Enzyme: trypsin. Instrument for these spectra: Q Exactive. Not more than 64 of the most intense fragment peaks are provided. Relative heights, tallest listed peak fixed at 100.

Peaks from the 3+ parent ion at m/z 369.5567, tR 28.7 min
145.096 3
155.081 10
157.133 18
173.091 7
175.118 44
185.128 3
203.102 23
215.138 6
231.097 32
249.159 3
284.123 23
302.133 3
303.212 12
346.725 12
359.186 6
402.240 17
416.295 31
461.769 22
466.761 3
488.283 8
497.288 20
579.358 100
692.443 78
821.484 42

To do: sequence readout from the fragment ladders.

Converting the precursor at m/z 369.5567 (3+) to neutral mass gives 1105.648 Da.

The y ladder begins at 19.018 (water plus a proton) and is read from the C-terminus:
y1 175.118: +156.100 = R
y2 303.212: +128.094 = K
y3 416.295: +113.083 = L/I
y4 579.358: +163.063 = Y
y5 692.443: +113.085 = L/I
y6 821.484: +129.041 = E
The whole peptide (MH+) lies 285.17 above the last y ion, matching an unresolved gap

Together the steps give [285.17 Da]ELYLKR, with each open stretch written as its mass. L stands for leucine or isoleucine, which have the same mass.

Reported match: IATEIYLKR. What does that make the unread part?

- IAT: calculated 285.169, observed 285.17
Its calculated mass is 1105.650 Da, and the precursor gives 1105.648.

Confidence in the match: near certain
Peak assignments: 145.096: int(AT-CO), 155.081: int(AT-H2O), 157.133: a2, 173.091: int(AT), 175.118: y1, 185.128: b2, 203.102: int(TE-CO), 231.097: int(TE), 284.123: int(ATE-H2O), 302.133: int(ATE), 303.212: y2, 346.725: y5^2, 402.240: y6-H2O^2, 416.295: y3, 461.769: y7^2, 488.283: y8-H2O^2, 497.288: y8^2, 579.358: y4, 692.443: y5, 821.484: y6